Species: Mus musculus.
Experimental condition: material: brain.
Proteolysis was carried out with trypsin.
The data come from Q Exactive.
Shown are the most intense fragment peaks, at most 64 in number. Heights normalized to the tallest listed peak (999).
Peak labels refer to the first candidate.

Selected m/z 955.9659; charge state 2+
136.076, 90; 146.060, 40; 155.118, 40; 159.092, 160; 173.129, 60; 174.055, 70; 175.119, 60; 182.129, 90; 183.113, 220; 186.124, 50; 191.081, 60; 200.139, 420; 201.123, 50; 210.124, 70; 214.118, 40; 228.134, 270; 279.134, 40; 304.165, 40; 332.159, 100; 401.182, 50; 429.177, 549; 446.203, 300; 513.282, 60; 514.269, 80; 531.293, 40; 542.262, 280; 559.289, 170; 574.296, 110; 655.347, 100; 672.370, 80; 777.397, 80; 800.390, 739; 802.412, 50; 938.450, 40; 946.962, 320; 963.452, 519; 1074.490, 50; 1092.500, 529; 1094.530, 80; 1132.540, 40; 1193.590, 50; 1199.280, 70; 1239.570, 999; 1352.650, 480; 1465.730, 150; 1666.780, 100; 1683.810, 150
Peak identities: 175.12 y1 +R, 574.30 y6, 800.39 y8 +PE, 963.45 y9 +Y, 1092.50 y10 +E, 1239.57 y11 +F, 1352.65 y12 +L, 1465.73 y13 +L, 1683.81 y14 +W(diox), 228.13 b2 +QV, 446.20 b3 +W(diox), 559.29 b4 +L, 672.37 b5 +L, 1074.49 y10-H2O, 1666.78 y14-NH3, 210.12 b2-H2O, 429.18 b3-NH3, 542.26 b4-NH3, 655.35 b5-NH3, 802.41 b6-NH3, 1094.53 b8-NH3, 200.14 a2, 531.29 a4, 946.96 precursor-H2O++, 304.17 W(diox)L-CO internal, 332.16 W(diox)L internal, 136.08 imm Y, 159.09 imm W
ID: QVW(diox)LLFEYPESSGPAR
ID confidence: high, 90%
Could also be: none
Theoretical neutral mass: 1909.9210 Da
Cleavages seen: 9 of 15